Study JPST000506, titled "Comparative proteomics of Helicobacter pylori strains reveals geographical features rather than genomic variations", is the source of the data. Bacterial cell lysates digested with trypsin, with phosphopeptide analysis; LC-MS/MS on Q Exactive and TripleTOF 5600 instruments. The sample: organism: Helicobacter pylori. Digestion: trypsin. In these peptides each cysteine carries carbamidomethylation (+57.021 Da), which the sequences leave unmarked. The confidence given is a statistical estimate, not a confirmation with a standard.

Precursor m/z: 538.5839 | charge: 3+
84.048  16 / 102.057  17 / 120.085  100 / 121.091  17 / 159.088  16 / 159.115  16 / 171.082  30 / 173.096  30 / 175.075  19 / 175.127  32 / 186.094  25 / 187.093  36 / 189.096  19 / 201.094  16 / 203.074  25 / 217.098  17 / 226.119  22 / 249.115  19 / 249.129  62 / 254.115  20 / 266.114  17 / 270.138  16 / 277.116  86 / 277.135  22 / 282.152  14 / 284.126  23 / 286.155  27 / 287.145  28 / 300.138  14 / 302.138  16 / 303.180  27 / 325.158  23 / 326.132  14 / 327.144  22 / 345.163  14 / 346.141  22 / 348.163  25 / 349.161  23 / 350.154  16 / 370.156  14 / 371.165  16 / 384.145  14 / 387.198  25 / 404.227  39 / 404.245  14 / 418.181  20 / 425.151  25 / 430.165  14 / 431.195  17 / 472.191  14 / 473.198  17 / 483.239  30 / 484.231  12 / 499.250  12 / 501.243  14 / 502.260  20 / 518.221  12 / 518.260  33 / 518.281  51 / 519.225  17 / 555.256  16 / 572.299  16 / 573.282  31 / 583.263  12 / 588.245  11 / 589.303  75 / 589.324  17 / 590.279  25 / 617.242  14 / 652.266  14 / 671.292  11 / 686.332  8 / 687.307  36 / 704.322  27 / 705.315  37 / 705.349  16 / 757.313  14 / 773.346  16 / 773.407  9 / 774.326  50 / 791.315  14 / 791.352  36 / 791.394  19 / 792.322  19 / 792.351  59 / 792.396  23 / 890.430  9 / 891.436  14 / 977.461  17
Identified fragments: 303.18 [y2 +QR]; 404.23 [y3 +T]; 518.26 [y4 +N]; 589.30 [y5 +A]; 704.32 [y6 +D]; 791.35 [y7 +S]; 890.43 [y8 +V]; 977.46 [y9 +S]; 277.12 [b2 +FE]; 286.16 [y2-NH3]; 387.20 [y3-NH3]; 501.24 [y4-NH3]; 686.33 [y6-H2O]; 687.31 [y6-NH3]; 773.35 [y7-H2O]; 774.33 [y7-NH3]; 431.20 [b4-H2O]; 518.22 [b5-H2O]
Best candidate: FEATSTSVSDANTQR [secure]
Mods: none | Share of listed intensity explained: 26% | Neutral mass: 1612.730 Da | Order not fixed by the main ion series: F1-E2, A3-T6, Q14-R15